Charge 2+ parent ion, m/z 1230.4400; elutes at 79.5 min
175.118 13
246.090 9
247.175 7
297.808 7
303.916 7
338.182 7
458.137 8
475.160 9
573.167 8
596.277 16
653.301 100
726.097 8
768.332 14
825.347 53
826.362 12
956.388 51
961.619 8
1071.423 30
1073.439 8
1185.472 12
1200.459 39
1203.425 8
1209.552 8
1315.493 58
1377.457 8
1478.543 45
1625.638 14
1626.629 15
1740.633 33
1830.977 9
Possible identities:
* GGMNDDEDFYDEDMGDGGGGSYR as its M+1 isotope (90%)
Modifications: none
Molecular formula: C98H135N27O44S2
Calculated monoisotopic mass: 2457.8598 Da
Share of listed intensity explained: 84%
From protein: Zinc finger CCCH domain-containing protein 4 (ZC3H4, Q9UPT8)
Location: 355-377
Protein's organism: Homo sapiens
Stretches of unproven order: G1-M3, N4-D5, D6-E7, G18-S21
Matched peaks: 175.12 is y_1 | 246.09 is b_3 | 338.18 is y_2 | 458.14 is b_5-NH3 | 475.16 is b_5 | 573.17 is b_6-NH3 | 596.28 is y_6 | 653.30 is y_7 | 768.33 is y_8 | 825.35 is y_9 | 956.39 is y_10 | 1071.42 is y_11 | 1200.46 is y_12 | 1315.49 is y_13 | 1478.54 is y_14 | 1625.64 is y_15 | 1626.63 is y_15 iso1 | 1740.63 is y_16

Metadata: The sample originates from Homo sapiens. Protein cleavage by trypsin. These are HCD spectra.